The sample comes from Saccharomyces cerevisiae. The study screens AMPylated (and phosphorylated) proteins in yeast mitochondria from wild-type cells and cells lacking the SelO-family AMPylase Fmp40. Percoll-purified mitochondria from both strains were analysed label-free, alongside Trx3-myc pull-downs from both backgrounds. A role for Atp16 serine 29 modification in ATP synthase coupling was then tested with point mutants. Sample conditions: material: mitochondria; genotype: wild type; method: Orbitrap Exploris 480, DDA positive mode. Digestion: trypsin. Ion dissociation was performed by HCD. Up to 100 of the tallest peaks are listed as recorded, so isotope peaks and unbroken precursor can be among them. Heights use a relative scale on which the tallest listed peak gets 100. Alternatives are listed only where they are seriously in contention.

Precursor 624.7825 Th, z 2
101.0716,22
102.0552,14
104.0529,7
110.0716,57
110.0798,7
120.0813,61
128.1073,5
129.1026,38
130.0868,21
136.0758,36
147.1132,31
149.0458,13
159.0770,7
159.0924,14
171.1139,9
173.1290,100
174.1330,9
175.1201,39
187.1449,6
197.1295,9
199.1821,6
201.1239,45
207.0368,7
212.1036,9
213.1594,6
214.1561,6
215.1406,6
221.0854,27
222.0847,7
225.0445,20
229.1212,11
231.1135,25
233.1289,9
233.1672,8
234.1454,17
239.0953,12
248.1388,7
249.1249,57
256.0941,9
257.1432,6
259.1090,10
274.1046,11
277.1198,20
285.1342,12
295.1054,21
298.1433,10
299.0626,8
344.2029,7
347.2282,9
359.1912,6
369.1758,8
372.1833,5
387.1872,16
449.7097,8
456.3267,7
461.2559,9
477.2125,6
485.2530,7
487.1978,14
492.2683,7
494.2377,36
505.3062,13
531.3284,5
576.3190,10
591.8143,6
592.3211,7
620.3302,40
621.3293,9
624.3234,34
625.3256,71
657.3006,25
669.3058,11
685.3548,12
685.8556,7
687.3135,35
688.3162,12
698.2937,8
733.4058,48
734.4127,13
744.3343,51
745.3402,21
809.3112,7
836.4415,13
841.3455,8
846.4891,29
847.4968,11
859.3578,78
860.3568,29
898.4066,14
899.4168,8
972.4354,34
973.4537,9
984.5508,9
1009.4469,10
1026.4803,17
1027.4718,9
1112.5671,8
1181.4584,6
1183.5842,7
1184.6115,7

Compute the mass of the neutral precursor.
It is 1247.550 Da, since (m/z − 1.00728) × 2 gives that value.

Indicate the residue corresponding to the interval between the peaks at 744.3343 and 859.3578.
The gap is 115.0235, which matches aspartate (D), residue mass 115.0269.

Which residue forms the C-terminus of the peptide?
R = arginine.

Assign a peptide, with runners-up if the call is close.
EFIDSYGFDR (very strong, 99%)

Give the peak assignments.
175.1201 -> y1, 494.2377 -> y4, 657.3006 -> y5, 744.3343 -> y6, 859.3578 -> y7, 972.4354 -> y8, 277.1198 -> b2, 477.2125 -> y4-17, 841.3455 -> y7-18, 259.1090 -> b2-18, 102.0552 -> a1, 249.1249 -> a2, 120.0813 -> immonium F, 136.0758 -> immonium Y, 745.3402 -> y6 isotope, 860.3568 -> y7 isotope

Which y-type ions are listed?
y1, y4, y5, y6, y7 and y8.